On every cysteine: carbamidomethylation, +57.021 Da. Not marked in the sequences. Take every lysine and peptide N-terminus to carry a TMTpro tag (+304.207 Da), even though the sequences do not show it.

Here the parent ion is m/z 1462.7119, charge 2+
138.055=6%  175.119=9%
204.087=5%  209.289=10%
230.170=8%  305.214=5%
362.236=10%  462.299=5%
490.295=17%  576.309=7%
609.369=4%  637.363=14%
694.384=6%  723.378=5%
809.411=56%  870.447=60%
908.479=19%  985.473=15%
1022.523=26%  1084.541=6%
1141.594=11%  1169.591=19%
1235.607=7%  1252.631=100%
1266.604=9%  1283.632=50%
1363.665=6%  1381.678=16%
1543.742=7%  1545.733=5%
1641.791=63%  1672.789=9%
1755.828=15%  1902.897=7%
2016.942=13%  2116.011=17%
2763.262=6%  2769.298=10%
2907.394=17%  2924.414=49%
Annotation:
175.119  y1 +R
576.309  y5
723.378  y6 +F
870.447  y7 +F
985.473  y8 +D
1084.541  y9 +V
1252.631  y11 +PA
1381.678  y12 +E
1641.791  y14 +PY
1755.828  y15 +N
1902.897  y16 +F
2016.942  y17 +N
2116.011  y18 +V
362.236  b1 +G
490.295  b2 +Q
637.363  b3 +F
694.384  b4 +G
809.411  b5 +D
908.479  b6 +V
1022.523  b7 +N
1169.591  b8 +F
1283.632  b9 +N
1543.742  b11 +PY
1672.789  b12 +E
1235.607  y11-NH3
1266.604  b9-NH3
1363.665  b10-NH3
462.299  a2
609.369  a3
1141.594  a8
2924.414  precursor
305.214  cleaved tag
First choice: GQFGDVNFNPYEPAVDFFSSQVR, high, 99%
PTMs: only the fixed ones
Calculated mass: 2923.4102 Da
Backbone bonds with an ion: 17 of 22
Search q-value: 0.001
Observed mass: 2923.409 Da
Order not fixed by the main ion series: P10-Y11, P13-A14, S19-V22

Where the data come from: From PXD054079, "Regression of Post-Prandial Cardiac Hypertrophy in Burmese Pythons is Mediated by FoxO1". Source organism: Python bivittatus. Sample conditions: material: heart ventricle tissue; mixed: pooled feeding timepoints (TMT multiplex). Enzymatic digestion was performed using trypsin. Recorded on Q Exactive HF-X. Where isotope peaks gave a fragment's charge, it was converted to its singly charged m/z.